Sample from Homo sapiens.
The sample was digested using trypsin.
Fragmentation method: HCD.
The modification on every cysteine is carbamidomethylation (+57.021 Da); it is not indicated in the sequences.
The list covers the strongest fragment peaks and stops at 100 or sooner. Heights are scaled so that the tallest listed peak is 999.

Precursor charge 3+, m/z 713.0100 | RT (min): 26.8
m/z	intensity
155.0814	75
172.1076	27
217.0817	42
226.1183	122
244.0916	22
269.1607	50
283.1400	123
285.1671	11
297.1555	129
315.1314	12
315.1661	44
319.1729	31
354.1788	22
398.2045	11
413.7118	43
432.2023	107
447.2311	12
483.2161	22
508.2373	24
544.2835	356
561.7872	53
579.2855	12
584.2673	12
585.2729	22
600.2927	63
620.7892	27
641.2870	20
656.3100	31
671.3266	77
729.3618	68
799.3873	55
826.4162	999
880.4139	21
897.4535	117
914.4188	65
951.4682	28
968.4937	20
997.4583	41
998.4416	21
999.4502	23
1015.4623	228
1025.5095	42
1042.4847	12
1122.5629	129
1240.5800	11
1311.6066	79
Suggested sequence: RQM[+15.9949]PAAQDTPGAAPGQPGAGSR
ID confidence: 0.99
Also possible: none in contention
Formula: C86H141N31O31S | Calculated monoisotopic mass: 2136.0130 Da | Precursor error: -2.3 ppm | Bonds covered: 15 of 21 | Protein match: Regulator of G-protein signaling 20 (RGS20, O76081) | Location: 182-203
Assigned peaks: 155.0814 is int PG | 217.0817 is int DT | 226.1183 is int QP | 244.0916 is int QD | 283.1400 is int PGQ | 285.1671 is b2 | 297.1555 is int PGAA | 315.1314 is int AQD | 319.1729 is y3 | 354.1788 is int APGQ | 413.7118 is y9^2 | 432.2023 is b3 | 447.2311 is y5 | 483.2161 is int PAAQD | 508.2373 is b9^2 | 544.2835 is y6 | 561.7872 is y13^2 | 584.2673 is int PAAQDT | 585.2729 is b11^2 | 600.2927 is b5 | 620.7892 is b12^2 | 656.3100 is b13^2 | 671.3266 is b6 | 729.3618 is y8 | 799.3873 is b7 | 826.4162 is y9 | 897.4535 is y10 | 914.4188 is b8 | 951.4682 is y11-NH3 | 968.4937 is y11 | 997.4583 is b9-H2O | 998.4416 is b9-NH3 | 999.4502 is b9-NH3 isotope | 1015.4623 is b9 | 1025.5095 is y12 | 1122.5629 is y13 | 1240.5800 is b12 | 1311.6066 is b13